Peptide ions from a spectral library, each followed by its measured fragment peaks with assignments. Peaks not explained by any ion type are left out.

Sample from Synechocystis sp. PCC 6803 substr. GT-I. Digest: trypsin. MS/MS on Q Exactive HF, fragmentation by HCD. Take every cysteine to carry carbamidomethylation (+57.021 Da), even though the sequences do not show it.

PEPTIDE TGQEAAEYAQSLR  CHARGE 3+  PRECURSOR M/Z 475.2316
(101.07,12) imm. Q|(102.06,15) imm. E|(136.08,100) imm. Y
(159.08,5) b2|(175.12,15) y1|(186.09,4) int(GQ)
(200.10,5) int(AQ)|(201.09,7) int(EA)|(207.11,8) int(YA-28)
(235.11,6) int(YA)|(243.15,6) y4-18^2|(252.15,3) y4^2
(258.11,5) int(QE)|(272.12,3) int(EAA)|(287.14,8) b3
(288.20,6) y2|(329.15,4) int(QEA)|(375.23,34) y3
(416.18,9) b4|(469.20,4) b5-18|(485.28,6) y4-18
(486.27,12) y4-17|(487.22,10) b5|(503.29,59) y4
(540.24,6) b6-18|(557.31,5) y5-17|(558.25,8) b6
(574.33,52) y5|(669.28,8) b7-18|(687.29,16) b7
(737.39,28) y6|(848.43,5) y7-18|(850.35,3) b8
(866.44,8) y7
Conf.: 0.99

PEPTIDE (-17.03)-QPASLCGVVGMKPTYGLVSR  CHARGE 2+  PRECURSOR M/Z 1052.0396
(175.12,9) y1|(262.15,8) y2|(317.13,7) int(CGV)
(349.15,28) b4-18|(367.16,28) b4|(462.23,50) b5-18
(480.25,34) b5|(531.32,12) y5|(640.28,19) b6
(697.30,28) b7|(732.41,10) y14^2|(768.37,13) a8
(796.37,27) b8|(812.42,14) y15^2|(812.92,17) y15^2 M+1
(868.96,8) y16^2|(892.49,100) y8|(895.43,10) b9
(912.48,8) y17^2|(952.45,10) b10|(1020.58,35) y9
(1043.04,9) p-18^2|(1151.62,13) y10|(1208.65,87) y11
(1307.71,70) y12|(1406.78,7) y13|(1463.81,33) y14
(1623.83,25) y15
Conf.: 0.99